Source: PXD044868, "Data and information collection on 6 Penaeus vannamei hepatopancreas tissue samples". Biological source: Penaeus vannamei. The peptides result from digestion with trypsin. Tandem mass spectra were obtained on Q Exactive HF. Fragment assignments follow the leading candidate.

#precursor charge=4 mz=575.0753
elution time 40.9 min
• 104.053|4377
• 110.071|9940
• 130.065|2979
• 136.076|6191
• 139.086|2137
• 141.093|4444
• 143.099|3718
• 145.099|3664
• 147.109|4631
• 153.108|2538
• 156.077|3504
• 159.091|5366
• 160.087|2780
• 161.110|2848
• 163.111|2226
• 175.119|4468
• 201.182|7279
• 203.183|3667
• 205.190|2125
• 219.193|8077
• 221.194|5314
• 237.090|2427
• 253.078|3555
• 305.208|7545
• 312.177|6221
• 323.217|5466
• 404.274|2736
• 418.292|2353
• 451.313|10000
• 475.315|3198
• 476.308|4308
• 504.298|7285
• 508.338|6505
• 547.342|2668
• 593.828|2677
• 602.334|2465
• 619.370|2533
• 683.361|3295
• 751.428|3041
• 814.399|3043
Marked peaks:
104.05	imm M
136.08	imm Y
451.31	y1
508.34	y2
593.83	b8-NH3^2+
602.33	b8^2+
619.37	y3-NH3
751.43	y4
Likeliest peptide: K[iTRAQ8plex]YNGPPLEIMVDQGK[iTRAQ8plex] [70%]; or [iTRAQ8plex]-KYNGPPLEIMVDQGK[iTRAQ8plex] [10%]
These differ only in where the modification sits.